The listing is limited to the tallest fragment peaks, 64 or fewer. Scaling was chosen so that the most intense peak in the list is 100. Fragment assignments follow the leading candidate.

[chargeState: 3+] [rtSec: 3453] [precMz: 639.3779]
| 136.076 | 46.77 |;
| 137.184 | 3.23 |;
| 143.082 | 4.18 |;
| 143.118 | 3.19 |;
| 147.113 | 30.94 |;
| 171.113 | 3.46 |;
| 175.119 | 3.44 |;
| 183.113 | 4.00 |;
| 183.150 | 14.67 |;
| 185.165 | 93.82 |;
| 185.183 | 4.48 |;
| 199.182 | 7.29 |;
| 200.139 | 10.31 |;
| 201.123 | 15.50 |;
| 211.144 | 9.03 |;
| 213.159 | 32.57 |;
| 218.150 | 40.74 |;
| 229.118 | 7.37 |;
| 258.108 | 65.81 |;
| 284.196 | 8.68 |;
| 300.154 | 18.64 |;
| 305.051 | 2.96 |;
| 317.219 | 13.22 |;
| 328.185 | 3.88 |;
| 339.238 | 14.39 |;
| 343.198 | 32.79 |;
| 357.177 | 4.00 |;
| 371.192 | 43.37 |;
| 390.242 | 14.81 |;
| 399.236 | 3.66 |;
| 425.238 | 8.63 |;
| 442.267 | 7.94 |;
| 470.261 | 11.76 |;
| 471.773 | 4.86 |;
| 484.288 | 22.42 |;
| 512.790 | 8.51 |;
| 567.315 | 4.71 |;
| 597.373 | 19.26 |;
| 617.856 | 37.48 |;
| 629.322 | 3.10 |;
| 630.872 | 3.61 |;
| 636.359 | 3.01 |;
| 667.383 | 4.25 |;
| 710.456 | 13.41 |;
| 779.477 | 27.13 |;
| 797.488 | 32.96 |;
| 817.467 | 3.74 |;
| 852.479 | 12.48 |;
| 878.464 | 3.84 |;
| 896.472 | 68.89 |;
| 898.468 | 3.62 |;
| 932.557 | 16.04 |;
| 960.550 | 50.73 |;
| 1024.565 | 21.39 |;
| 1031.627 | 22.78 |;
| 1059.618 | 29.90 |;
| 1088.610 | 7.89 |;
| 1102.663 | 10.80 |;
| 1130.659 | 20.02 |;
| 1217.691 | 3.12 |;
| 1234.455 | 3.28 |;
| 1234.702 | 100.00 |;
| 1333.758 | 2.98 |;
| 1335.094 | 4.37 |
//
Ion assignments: y1 at 147.113, y6 at 636.359, y8 at 896.472, y9 at 1024.565, y9^2 at 512.790, y11 at 1234.702, y11^2 at 617.856, y12^2 at 667.383, y16^2 at 852.479, b2 at 213.159, b3 at 284.196, b5 at 470.261, y8-18 at 878.464, a2 at 185.165, a5 at 442.267, internal-AA at 143.082, internal-SL-18 at 183.113, internal-PI-28 at 183.150, internal-SL at 201.123, internal-PI at 211.144, internal-DL at 229.118, internal-AAD at 258.108, internal-ADL at 300.154, internal-DLV at 328.185, internal-PIK at 339.238, internal-IAAD at 371.192, internal-DLVP at 425.238, Imm-Y at 136.076
Assignment: VIAADLVPIKPYTTSSLK [secure]
Modified residues: none; Formula: C89H150N20O26; Calculated monoisotopic mass: 1915.1030 Da; Precursor error: +4.6 ppm; Share of listed intensity explained: 60%; Cleavages seen: 9 of 17; Protein match: laccase (SMACR_03641, A0A8S8ZFG7); Taxon: Sordaria macrospora
Probably co-isolated: RVLDLISYVAK (2+), giving y2 at 218.150, y3 at 317.219, b4 at 484.288, y5 at 567.315, b5 at 597.373, b6 at 710.456, b7 at 797.488, b8 at 960.550, b9 at 1059.618, b10 at 1130.659

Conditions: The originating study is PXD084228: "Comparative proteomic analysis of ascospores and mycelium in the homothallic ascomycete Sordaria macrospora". The sample was prepared from Sordaria macrospora. Sample conditions: genotype: wild type; medium: SWG medium. The sample was digested using trypsin. Acquisition details: instrument Q Exactive HF, fragmentation HCD.